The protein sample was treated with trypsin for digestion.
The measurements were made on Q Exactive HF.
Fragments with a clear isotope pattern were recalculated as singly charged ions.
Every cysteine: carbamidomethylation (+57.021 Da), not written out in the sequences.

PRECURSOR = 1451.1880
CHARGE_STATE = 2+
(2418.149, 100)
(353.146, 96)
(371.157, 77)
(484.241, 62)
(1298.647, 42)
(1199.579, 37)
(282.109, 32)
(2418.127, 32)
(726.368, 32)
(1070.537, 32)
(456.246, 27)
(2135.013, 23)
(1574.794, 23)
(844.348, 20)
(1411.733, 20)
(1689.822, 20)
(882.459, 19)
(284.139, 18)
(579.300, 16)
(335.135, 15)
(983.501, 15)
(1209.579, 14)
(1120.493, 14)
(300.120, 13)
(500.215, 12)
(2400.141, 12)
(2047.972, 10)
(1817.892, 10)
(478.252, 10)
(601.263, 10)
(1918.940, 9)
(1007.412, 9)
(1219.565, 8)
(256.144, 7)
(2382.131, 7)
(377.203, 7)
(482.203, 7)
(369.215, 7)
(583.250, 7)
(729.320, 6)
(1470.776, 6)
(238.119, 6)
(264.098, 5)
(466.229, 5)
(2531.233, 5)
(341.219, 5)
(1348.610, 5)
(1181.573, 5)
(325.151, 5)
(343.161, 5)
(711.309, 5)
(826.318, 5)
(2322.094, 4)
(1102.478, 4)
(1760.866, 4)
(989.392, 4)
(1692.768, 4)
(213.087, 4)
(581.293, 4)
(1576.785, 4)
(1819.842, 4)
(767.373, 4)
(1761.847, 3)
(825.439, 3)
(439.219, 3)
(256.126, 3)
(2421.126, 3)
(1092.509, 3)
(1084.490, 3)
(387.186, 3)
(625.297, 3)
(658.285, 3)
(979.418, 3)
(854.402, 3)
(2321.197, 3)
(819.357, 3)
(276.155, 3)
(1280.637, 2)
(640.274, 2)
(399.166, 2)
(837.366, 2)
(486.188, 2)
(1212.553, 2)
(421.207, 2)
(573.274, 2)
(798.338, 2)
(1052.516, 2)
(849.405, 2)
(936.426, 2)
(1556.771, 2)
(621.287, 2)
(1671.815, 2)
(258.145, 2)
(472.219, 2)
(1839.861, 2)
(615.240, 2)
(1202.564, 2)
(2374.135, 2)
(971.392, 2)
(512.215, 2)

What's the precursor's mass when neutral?
M = (m/z − 1.00728) × 2 = 2900.361 Da.

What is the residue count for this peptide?
27 residues long.

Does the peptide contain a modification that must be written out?
No, none.

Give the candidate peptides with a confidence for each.
DPSAIPWSETGADYIVESTGVFTTTEK (high)

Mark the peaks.
213.087 → b2
256.144 → internal PW-CO
258.145 → y2-H2O
276.155 → y2
282.109 → b3-H2O
284.139 → internal PW
300.120 → b3
343.161 → a4
353.146 → b4-H2O
369.215 → internal PSAI
371.157 → b4
377.203 → y3
456.246 → a5
466.229 → b5-H2O
478.252 → y4
484.241 → b5
500.215 → internal PWSE
579.300 → y5
581.293 → b6
601.263 → internal PWSET
658.285 → internal PWSETG
726.368 → y6
767.373 → b7
825.439 → y7
854.402 → b8
882.459 → y8
983.501 → y9
1070.537 → y10
1084.490 → b10
1181.573 → y11-H2O
1199.579 → y11
1209.579 → y22²⁺
1212.553 → b12
1280.637 → y12-H2O
1298.647 → y12
1411.733 → y13
1574.794 → y14
1671.815 → y15-H2O
1689.822 → y15
1760.866 → y16
1817.892 → y17
1918.940 → y18
2047.972 → y19
2135.013 → y20
2400.141 → y22-H2O
2418.127 → y22
2531.233 → y23

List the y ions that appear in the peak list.
y2, y3, y4, y5, y6, y7, y8, y9, y10, y11, y12, y13, y14, y15, y16, y17, y18, y19, y20, y22 and y23.

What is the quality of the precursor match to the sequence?
By calculation the m/z is 1451.1875, which means an error of +0.4 ppm.